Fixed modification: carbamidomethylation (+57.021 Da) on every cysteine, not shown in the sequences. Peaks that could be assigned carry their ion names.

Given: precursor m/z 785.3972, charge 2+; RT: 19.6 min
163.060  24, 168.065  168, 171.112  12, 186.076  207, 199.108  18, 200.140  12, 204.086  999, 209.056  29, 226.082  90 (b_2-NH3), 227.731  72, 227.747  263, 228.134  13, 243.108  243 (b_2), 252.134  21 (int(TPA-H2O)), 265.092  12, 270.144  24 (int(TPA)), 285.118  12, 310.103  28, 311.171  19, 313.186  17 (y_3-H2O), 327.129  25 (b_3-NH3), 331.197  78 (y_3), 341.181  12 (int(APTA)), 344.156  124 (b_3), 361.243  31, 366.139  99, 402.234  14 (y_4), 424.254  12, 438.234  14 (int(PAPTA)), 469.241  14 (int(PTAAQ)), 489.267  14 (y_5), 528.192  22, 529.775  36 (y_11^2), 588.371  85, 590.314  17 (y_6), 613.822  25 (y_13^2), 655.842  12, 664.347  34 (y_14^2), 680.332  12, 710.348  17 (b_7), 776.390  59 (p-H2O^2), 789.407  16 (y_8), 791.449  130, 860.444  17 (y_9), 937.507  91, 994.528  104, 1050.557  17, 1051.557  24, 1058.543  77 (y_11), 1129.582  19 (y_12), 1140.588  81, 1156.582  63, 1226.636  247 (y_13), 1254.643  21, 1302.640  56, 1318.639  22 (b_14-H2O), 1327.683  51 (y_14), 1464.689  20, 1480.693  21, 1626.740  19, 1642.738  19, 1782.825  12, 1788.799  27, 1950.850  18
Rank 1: NQTPAPTAAQTSAPSK (prob. 0.99)
Theoretical neutral mass: 1568.7794 Da | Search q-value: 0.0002

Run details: Cleaved with trypsin. Method used for fragmentation: HCD.